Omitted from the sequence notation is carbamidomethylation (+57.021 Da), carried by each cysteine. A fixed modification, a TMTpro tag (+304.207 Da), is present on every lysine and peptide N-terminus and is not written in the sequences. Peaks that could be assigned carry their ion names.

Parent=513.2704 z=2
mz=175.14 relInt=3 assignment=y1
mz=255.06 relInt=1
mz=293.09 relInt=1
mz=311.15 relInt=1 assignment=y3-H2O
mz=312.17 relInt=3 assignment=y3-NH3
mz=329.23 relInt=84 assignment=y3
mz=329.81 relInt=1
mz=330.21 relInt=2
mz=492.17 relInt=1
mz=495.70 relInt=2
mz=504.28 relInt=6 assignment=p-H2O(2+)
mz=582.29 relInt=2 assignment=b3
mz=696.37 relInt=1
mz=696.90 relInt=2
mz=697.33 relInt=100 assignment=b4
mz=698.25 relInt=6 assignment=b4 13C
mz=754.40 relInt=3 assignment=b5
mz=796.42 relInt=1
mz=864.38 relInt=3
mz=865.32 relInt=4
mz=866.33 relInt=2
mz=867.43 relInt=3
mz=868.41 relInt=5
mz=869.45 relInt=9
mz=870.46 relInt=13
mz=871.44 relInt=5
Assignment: GGYDGPR [0.99]
PTMs: only the fixed ones
Precursor mass error: -0.0 ppm
Bonds covered: 4 of 6
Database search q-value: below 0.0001
Observed mass: 1024.526 Da

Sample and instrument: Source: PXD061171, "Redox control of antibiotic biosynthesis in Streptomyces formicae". Organism: Streptomyces formicae. Recorded for this sample: material: whole-cell biomass; medium: SFM agar; time: 5 days growth. Peptides were generated by digestion with trypsin. The peptide ions were fragmented by CID; the mass spectrometer was Orbitrap Eclipse. MS2 resolution: low (0.5 m/z tolerance).